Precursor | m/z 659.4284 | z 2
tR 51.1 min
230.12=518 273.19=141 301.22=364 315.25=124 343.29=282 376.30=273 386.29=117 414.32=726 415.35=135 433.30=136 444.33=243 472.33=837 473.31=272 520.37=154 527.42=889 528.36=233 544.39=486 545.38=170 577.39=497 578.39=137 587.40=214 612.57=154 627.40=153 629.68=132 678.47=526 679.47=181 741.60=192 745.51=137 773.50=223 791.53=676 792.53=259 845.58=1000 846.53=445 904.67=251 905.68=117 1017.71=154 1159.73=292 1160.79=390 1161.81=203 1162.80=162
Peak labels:
376.30  y1
433.30  y2
520.37  y3
577.39  y4
678.47  y5
791.53  y6
904.67  y7
1017.71  y8
301.22  b1
414.32  b2
527.42  b3
741.60  b5
773.50  y6-H2O
273.19  a1
386.29  a2
528.36  b3 13C
578.39  y4 13C
679.47  y5 13C
792.53  y6 13C
905.68  y7 13C
Candidate sequences: {"[TMT6plex]-ALILTGSGK[TMT6plex]": "99%"}
PTMs: a TMT 6/10/11-plex tag on the N-terminus and a TMT 6/10/11-plex tag on K9 | Elemental formula: C54[13C]8H110N12[15N]2O16 | Theoretical neutral mass: 1316.8433 Da | Bond coverage: 8 of 8 | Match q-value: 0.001 | Measured neutral mass: 1316.842 Da | Order not fixed by the main ion series: none

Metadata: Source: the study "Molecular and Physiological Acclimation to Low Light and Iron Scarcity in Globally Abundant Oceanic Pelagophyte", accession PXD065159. In terms of species, the sample is from Pelagomonas calceolata. The study examines how the marine pelagophyte Pelagomonas calceolata acclimates to combined iron and light limitation. Cultures grown at high or low light and iron replete, deplete, or iron-resupplied were sampled at day and night for TMT-labelled proteomics, pooled into five TMT 10-plex sets with internal reference channels and fractionated by high-pH chromatography. The digest was prepared with trypsin. Which instrument and fragmentation? LTQ Orbitrap Velos and CID. Fragment m/z values are accurate only to about 0.5.